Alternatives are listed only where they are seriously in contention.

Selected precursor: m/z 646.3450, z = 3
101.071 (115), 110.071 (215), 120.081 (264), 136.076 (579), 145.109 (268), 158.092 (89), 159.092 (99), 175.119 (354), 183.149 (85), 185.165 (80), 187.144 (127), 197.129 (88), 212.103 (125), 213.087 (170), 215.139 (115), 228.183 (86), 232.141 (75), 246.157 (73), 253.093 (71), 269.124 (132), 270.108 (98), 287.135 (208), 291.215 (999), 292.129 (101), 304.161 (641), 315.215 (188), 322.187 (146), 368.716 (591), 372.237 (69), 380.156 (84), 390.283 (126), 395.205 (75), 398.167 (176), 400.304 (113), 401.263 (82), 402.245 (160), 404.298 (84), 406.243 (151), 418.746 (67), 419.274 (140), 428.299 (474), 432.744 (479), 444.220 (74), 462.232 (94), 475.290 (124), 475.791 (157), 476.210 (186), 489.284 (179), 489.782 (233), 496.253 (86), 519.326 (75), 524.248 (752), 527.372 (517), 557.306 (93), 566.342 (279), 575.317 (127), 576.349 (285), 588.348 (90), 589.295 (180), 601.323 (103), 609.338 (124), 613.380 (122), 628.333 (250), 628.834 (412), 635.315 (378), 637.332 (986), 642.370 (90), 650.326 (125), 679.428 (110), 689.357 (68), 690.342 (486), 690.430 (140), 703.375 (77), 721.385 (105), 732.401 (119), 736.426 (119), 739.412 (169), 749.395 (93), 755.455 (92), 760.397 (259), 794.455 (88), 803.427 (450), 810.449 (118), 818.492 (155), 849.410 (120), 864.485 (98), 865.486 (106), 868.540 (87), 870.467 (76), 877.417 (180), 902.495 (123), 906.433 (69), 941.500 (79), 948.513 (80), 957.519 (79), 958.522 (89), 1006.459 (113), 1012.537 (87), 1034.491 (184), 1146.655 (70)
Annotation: imm(Q) (101.071), imm(F) (120.081), imm(Y) (136.076), whole tag (145.109), y1-NH3 (158.092), y1 (175.119), b2 (315.215), y2 (322.187), a3 (400.304), b3 (428.299), b4 (527.372), y5 (635.315), b5 (690.430), b6 (818.492), y7 (877.417), y8 (1006.459)
Suggested sequence: [iTRAQ4plex]-GLIVYQLENQPSEFR (confidence 0.99)
Modified residues: an iTRAQ 4-plex tag on the N-terminus
Precursor neutral mass: 1936.013 Da
Residues whose order the peaks leave open: G1-L2, N9-Q10, P11-E13

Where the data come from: The sample comes from Mus musculus. Experimental condition: material: sperm; itraq mix: Cmtm4 knockout and wild type. Enzymatic digestion was performed using trypsin. These spectra were measured on Q Exactive.